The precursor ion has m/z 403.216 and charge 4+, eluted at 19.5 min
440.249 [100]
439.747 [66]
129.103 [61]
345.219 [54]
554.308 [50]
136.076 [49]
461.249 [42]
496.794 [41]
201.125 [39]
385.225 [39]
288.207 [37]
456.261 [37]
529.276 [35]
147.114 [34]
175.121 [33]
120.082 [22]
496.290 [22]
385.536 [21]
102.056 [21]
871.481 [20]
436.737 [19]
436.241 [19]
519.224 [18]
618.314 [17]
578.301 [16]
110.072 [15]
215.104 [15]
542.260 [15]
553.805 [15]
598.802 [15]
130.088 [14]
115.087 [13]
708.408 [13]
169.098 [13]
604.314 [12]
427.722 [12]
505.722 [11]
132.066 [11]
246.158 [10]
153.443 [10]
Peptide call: DLRAPGEYERLYK
Est. probability: 99%
Matched intensity: 42%; Backbone bonds with an ion: 7 of 12; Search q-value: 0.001; Protein: CoB--CoM heterodisulfide reductase 1 iron-sulfur subunit A (DEACI_0457, A0A8S0W1S7); Location: 344-356; Measured neutral mass: 1608.835 Da; Residues whose order the peaks leave open: D1-L2, G6-E7, E9-Y12
Marked peaks:
ion	m/z
y1+	147.114
y5+	708.408
y6+	871.481
y6++	436.241
y8++	529.276
y9+++	385.536
y11+++	461.249
b3+	385.225
b4+	456.261
y1-H2O+	129.103
y1-NH3+	130.088
y6-NH3++	427.722
y10-H2O++	604.314
a2+	201.125
imm E	102.056
imm Y	136.076

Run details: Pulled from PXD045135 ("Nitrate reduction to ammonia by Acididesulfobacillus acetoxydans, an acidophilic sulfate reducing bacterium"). Species: Acididesulfobacillus acetoxydans. Sample details: strain: DSM 29876; material: cells; medium: anoxic basal medium with glycerol and yeast extract; time: mid-exponential phase; treatment: sulfate as electron acceptor (20 mM sulfate). Protein digestion was performed with trypsin. MS instrument: Orbitrap Exploris 480 | fragmentation: HCD.